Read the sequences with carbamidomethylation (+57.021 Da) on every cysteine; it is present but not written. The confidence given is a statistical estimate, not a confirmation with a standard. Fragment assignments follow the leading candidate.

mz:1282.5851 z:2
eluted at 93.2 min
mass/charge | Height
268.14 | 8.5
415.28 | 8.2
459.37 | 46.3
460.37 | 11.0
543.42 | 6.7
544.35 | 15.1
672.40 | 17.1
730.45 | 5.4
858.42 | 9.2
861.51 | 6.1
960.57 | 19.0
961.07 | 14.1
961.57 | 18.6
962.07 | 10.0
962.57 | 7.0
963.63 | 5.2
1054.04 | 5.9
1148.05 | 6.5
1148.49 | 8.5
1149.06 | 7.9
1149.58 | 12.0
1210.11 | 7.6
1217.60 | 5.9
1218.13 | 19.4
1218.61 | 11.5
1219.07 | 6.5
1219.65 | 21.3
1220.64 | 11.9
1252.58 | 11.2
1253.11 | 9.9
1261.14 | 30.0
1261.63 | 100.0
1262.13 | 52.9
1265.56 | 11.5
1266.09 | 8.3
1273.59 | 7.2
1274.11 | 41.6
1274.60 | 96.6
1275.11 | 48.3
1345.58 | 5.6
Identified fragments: {"y_4": 459.37, "y_6": 730.45, "y_7": 861.51, "y_8": 960.57, "y_10": 1219.65, "y_19^2": 1149.06, "y_20^2": 1217.60, "b_2": 268.14, "b_3": 415.28, "b_4": 544.35, "b_5": 672.40, "b_6": 858.42, "b_11": 1345.58, "prec-H2O^2": 1273.59, "y_4 M+1": 460.37, "y_10 M+1": 1220.64}
First choice: (carb)-SHFEQWGTLTDCVVMRDPNTK [80%]; else something else [20%]

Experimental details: Organism of origin: Homo sapiens. Cleavage enzyme: trypsin. Mass spectrometer: Orbitrap Fusion Lumos. Fragmentation method: HCD. Fragment tolerance: 0.5 m/z.